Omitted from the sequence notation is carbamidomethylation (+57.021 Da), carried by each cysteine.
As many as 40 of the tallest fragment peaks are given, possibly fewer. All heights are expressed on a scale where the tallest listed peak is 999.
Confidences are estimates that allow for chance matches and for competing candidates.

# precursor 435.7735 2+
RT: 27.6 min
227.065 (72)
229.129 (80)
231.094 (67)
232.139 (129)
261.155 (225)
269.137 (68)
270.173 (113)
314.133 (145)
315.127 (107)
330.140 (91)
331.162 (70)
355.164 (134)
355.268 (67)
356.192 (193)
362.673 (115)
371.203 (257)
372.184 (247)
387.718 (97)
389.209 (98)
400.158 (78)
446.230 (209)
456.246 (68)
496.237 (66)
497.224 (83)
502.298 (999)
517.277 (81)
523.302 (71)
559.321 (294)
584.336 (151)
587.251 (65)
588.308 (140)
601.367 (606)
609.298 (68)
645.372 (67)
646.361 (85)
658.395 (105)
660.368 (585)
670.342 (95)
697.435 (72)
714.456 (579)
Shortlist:
#1 GVLVLQNK (confidence 99%)
PTMs: none
Molecular formula: C39H71N11O11
From protein: Probable flagellum biosynthesis repressor protein FlbT (flbT, B8H5S2)
Position in protein: 27-34
Organism: Caulobacter vibrioides
Measured neutral mass: 869.532 Da
Residues the ladder does not order: G1-V2, L5-Q6, N7-K8
Explained peaks:
* 261.155 = y2
* 502.298 = y4
* 601.367 = y5
* 714.456 = y6
* 371.203 = y3-18
* 372.184 = y3-17
* 584.336 = y5-17
* 356.192 = LQN internal

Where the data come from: The sample derives from Caulobacter vibrioides NA1000. Recorded for this sample: strain: NA1000; material: whole cells. The sample was digested using trypsin. Note that the instrument was timsTOF Pro.